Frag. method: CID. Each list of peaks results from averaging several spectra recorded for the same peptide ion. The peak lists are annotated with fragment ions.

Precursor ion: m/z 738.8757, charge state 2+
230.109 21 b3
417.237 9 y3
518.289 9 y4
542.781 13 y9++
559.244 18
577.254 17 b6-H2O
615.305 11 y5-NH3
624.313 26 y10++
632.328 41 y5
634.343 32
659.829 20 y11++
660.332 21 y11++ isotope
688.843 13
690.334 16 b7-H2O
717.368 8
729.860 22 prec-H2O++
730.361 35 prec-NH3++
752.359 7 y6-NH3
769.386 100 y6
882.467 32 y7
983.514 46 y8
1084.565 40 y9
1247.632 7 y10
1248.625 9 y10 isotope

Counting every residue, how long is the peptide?
The peptide is 13 residues long.

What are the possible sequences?
TGAYTTIHNTIER 99%